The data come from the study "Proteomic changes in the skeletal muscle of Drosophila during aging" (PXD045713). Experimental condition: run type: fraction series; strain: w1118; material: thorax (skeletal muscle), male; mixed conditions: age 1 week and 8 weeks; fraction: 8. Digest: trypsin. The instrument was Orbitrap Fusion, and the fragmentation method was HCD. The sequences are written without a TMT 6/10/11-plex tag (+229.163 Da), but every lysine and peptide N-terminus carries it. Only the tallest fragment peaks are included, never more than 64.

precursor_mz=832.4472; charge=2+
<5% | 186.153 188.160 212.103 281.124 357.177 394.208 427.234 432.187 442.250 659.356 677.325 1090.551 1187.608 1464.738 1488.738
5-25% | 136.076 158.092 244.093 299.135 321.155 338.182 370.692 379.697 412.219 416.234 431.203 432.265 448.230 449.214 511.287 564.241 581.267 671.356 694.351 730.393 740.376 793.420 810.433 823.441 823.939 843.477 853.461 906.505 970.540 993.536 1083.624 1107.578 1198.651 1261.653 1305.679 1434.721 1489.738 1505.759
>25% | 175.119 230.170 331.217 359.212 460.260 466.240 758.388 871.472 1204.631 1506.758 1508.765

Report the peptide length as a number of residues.
A total of 12 residues.

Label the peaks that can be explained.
{"175.119": "y1+", "338.182": "y2+", "466.240": "y3+", "581.267": "y4+", "694.351": "y5+", "793.420": "y6+", "906.505": "y7+", "993.536": "y8+", "1107.578": "y9+", "1204.631": "y10+", "1305.679": "y11+", "359.212": "b1+", "460.260": "b2+", "671.356": "b4+", "758.388": "b5+", "871.472": "b6+", "970.540": "b7+", "1083.624": "b8+", "1198.651": "b9+", "158.092": "y1-NH3+", "321.155": "y2-NH3+", "448.230": "y3-H2O+", "449.214": "y3-NH3+", "564.241": "y4-NH3+", "677.325": "y5-NH3+", "1090.551": "y9-NH3+", "1187.608": "y10-NH3+", "442.250": "b2-H2O+", "740.376": "b5-H2O+", "853.461": "b6-H2O+", "331.217": "a1+", "432.265": "a2+", "730.393": "a5+", "843.477": "a6+", "823.441": "prec-H2O++", "823.939": "prec-NH3++", "212.103": "int. PN", "244.093": "int. DQ", "281.124": "int. PNS-H2O", "299.135": "int. PNS", "357.177": "int. LDQ", "412.219": "int. PNSI", "511.287": "int. PNSIV", "136.076": "imm(Y)", "230.170": "cleaved tag"}

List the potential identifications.
1. ETPNSIVLDQYR | 99%

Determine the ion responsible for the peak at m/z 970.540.
Ion: b7+. m/z: 970.540. Corresponds to the first 7 residues (ETPNSIV), charge 1+.

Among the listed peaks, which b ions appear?
b1, b2, b4, b5, b6, b7, b8 and b9.

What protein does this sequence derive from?
Cystathionine beta-synthase (Cbs, Q9VRD9), residues 182 to 193.

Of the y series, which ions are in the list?
y1, y2, y3, y4, y5, y6, y7, y8, y9, y10 and y11.